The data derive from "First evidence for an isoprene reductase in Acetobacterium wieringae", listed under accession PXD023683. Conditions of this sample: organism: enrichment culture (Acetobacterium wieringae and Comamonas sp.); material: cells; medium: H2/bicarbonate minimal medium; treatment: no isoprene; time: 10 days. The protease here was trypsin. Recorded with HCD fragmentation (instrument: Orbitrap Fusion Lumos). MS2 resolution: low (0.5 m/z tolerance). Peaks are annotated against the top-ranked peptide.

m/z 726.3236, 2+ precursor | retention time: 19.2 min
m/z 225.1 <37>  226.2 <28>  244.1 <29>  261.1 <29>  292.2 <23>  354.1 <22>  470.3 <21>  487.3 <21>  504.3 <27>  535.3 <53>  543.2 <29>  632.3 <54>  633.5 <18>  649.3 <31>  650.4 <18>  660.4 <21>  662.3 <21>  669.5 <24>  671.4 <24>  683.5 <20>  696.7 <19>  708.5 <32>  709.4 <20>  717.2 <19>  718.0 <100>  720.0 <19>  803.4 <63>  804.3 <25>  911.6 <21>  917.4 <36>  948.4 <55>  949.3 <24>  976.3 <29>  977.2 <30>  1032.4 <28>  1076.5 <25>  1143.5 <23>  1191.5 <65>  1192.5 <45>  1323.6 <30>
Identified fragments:
- y2-NH3, 244.1
- y2, 261.1
- b2, 292.2
- y4-NH3, 487.3
- y4, 504.3
- b4, 535.3
- b5-NH3, 632.3
- b5-NH3 isotope, 633.5
- b5, 649.3
- b11^2, 660.4
- y11^2, 662.3
- parent-H2O^2, 717.2
- y7, 803.4
- y7 isotope, 804.3
- y8, 917.4
- b8, 948.4
- b8 isotope, 949.3
- y9, 1032.4
- b9, 1076.5
- y10-NH3, 1143.5
- b10, 1191.5
- b10 isotope, 1192.5
- y11, 1323.6
Best candidate: KYQDNPSDQDKN
Reliability: 99%
Alternative assignments: none
Modified residues: none
Calculated mass: 1450.6325 Da
Mass error: +0.1 ppm
Cleavages seen: 9 of 11
Measured neutral mass: 1450.633 Da